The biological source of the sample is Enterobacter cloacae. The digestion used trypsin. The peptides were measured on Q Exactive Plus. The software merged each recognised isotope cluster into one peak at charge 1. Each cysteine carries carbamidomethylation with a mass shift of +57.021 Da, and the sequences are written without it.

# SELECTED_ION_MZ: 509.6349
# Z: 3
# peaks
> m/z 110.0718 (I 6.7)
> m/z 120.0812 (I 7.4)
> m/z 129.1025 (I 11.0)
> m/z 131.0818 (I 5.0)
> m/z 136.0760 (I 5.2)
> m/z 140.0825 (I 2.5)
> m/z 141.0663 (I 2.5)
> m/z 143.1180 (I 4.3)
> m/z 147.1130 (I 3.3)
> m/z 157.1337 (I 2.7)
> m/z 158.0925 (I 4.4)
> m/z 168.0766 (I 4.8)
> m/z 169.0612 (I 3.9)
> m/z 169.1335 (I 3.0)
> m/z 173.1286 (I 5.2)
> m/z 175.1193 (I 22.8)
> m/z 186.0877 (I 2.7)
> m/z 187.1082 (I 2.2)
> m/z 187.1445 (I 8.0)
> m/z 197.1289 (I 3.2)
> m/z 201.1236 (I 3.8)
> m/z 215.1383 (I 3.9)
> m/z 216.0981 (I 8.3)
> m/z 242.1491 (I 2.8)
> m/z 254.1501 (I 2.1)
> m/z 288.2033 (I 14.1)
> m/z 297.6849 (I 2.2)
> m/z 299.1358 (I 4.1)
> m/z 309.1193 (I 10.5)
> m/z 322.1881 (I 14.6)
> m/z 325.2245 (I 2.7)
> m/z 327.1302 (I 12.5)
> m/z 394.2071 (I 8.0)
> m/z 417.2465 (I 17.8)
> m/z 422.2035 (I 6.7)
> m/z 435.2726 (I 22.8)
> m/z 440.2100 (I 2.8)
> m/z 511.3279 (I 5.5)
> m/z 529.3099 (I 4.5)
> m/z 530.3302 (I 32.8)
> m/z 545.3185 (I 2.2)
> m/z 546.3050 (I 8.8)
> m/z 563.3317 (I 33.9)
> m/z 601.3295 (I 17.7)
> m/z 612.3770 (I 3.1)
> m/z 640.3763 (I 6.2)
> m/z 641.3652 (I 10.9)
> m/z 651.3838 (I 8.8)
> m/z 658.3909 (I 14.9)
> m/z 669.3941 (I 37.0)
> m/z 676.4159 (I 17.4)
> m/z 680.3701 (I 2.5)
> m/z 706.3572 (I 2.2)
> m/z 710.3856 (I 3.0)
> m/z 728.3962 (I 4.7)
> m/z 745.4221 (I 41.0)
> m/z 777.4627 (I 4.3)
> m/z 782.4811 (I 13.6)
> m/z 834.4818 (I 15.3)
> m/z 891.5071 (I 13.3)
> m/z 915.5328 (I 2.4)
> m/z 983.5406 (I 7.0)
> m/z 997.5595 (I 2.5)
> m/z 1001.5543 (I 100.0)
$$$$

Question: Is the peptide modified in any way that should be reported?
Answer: No reportable modification.

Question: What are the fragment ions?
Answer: 175.1193: y(1), 288.2033: y(2), 417.2465: y(3), 530.3302: y(4), 658.3909: y(5), 745.4221: y(6), 915.5328: y(8), 651.3838: y(12) 2+, 325.2245: b(3), 511.3279: b(5), 612.3770: b(6), 669.3941: b(7), 782.4811: b(8), 997.5595: b(10), 158.0925: y(1)-NH3, 640.3763: y(5)-H2O, 641.3652: y(5)-NH3, 728.3962: y(6)-NH3, 297.6849: b(6)-H2O 2+

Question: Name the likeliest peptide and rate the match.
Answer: KPVSVTGISQLELR
Chance of being right: 99%

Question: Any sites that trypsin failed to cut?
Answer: Zero missed sites.

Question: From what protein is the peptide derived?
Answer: Nuclear transport factor 2 family protein (HWQ14_10585, A0A7H8UDS9), residues 288 to 301.